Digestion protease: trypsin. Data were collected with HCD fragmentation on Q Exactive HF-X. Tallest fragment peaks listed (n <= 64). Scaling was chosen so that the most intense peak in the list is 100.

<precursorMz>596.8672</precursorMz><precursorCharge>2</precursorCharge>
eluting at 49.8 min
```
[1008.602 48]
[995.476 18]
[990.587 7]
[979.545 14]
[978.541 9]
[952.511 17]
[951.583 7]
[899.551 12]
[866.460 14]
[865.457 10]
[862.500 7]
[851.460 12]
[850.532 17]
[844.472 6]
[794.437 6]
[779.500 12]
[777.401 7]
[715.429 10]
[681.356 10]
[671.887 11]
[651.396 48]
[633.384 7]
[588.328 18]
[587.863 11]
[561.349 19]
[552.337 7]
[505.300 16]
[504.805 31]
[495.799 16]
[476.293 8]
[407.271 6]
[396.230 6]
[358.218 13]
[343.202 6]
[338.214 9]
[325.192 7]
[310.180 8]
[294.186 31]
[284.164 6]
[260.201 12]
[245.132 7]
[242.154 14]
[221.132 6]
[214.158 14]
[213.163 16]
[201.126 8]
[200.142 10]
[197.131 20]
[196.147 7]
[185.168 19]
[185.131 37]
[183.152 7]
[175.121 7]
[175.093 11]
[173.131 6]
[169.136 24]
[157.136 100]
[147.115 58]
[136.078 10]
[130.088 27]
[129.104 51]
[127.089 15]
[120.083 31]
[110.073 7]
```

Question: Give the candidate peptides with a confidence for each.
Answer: ALGTAKPFLFK
Chance of being right: 99%

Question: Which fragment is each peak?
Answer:
* 147.115 = y1+
* 294.186 = y2+
* 407.271 = y3+
* 651.396 = y5+
* 779.500 = y6+
* 850.532 = y7+
* 951.583 = y8+
* 476.293 = y8++
* 1008.602 = y9+
* 504.805 = y9++
* 561.349 = y10++
* 185.131 = b2+
* 242.154 = b3+
* 343.202 = b4+
* 899.551 = b9+
* 129.104 = y1-H2O+
* 130.088 = y1-NH3+
* 990.587 = y9-H2O+
* 495.799 = y9-H2O++
* 552.337 = y10-H2O++
* 325.192 = b4-H2O+
* 396.230 = b5-H2O+
* 157.136 = a2+
* 214.158 = a3+
* 587.863 = precursor-H2O++
* 200.142 = internal AK
* 245.132 = internal PF
* 358.218 = internal PFL
* 120.083 = imm. F

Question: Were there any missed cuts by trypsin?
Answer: No missed sites.

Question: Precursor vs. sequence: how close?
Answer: We calculate m/z 596.8581, so the error is +15.3 ppm.